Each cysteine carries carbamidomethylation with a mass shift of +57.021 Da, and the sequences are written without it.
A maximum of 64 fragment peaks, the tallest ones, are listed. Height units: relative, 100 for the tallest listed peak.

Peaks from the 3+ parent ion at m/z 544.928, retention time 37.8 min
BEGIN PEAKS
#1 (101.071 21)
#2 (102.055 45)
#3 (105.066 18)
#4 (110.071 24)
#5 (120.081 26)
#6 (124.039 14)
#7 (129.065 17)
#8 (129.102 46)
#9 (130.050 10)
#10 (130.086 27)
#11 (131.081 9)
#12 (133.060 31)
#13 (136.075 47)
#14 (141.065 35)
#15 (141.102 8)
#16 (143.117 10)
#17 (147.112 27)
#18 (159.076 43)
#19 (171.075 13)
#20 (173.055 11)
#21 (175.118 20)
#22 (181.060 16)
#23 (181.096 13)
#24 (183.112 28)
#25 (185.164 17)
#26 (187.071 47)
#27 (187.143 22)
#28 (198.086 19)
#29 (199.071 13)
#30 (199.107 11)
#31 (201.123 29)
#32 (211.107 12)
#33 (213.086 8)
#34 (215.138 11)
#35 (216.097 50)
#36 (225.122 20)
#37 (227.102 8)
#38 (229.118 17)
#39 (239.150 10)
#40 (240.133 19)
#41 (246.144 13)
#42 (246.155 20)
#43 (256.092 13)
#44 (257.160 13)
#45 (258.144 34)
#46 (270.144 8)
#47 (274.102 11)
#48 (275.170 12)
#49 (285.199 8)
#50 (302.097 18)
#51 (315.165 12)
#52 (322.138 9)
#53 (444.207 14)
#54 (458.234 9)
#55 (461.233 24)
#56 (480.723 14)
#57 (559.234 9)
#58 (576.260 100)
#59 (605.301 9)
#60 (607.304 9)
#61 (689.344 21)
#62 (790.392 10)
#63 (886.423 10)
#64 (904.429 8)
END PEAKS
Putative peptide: GESQVEVNTIN[Deamidated]GEQK
Posterior probability: 99%
Elemental formula: C66H109N19O29 | Bond coverage: 9 of 14 | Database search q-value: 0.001 | Neutral mass: 1631.762 Da | Residues whose order the peaks leave open: G1-E2, Q4-V7, G12-E13
Fragment assignments:
BEGIN PEAKS
#1 (101.071 21) (immonium Q)
#2 (102.055 45) (immonium E)
#3 (105.066 18) (unassigned)
#4 (110.071 24) (unassigned)
#5 (120.081 26) (unassigned)
#6 (124.039 14) (unassigned)
#7 (129.065 17) (unassigned)
#8 (129.102 46) (y1-H2O)
#9 (130.050 10) (unassigned)
#10 (130.086 27) (y1-NH3)
#11 (131.081 9) (unassigned)
#12 (133.060 31) (unassigned)
#13 (136.075 47) (unassigned)
#14 (141.065 35) (unassigned)
#15 (141.102 8) (unassigned)
#16 (143.117 10) (unassigned)
#17 (147.112 27) (y1)
#18 (159.076 43) (a2)
#19 (171.075 13) (unassigned)
#20 (173.055 11) (unassigned)
#21 (175.118 20) (unassigned)
#22 (181.060 16) (unassigned)
#23 (181.096 13) (unassigned)
#24 (183.112 28) (unassigned)
#25 (185.164 17) (unassigned)
#26 (187.071 47) (b2)
#27 (187.143 22) (unassigned)
#28 (198.086 19) (unassigned)
#29 (199.071 13) (unassigned)
#30 (199.107 11) (unassigned)
#31 (201.123 29) (unassigned)
#32 (211.107 12) (unassigned)
#33 (213.086 8) (unassigned)
#34 (215.138 11) (unassigned)
#35 (216.097 50) (unassigned)
#36 (225.122 20) (unassigned)
#37 (227.102 8) (unassigned)
#38 (229.118 17) (unassigned)
#39 (239.150 10) (unassigned)
#40 (240.133 19) (unassigned)
#41 (246.144 13) (unassigned)
#42 (246.155 20) (unassigned)
#43 (256.092 13) (b3-H2O)
#44 (257.160 13) (y2-H2O)
#45 (258.144 34) (y2-NH3)
#46 (270.144 8) (unassigned)
#47 (274.102 11) (b3)
#48 (275.170 12) (y2)
#49 (285.199 8) (unassigned)
#50 (302.097 18) (int N[Deamidated]GE)
#51 (315.165 12) (int SQV)
#52 (322.138 9) (unassigned)
#53 (444.207 14) (y4-NH3)
#54 (458.234 9) (unassigned)
#55 (461.233 24) (y4)
#56 (480.723 14) (unassigned)
#57 (559.234 9) (y5-NH3)
#58 (576.260 100) (y5)
#59 (605.301 9) (unassigned)
#60 (607.304 9) (y11-H2O++)
#61 (689.344 21) (y6)
#62 (790.392 10) (y7)
#63 (886.423 10) (y8-H2O)
#64 (904.429 8) (y8)
END PEAKS

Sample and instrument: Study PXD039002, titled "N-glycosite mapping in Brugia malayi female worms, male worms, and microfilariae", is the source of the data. Biological source: Brugia malayi. Sample details: material: microfilariae; time: microfilariae; treatment: PNGase F deglycosylation in 18O water; extract: total tryptic peptides (no enrichment). Proteins were digested with trypsin. Instrument = Q Exactive; fragmentation = HCD.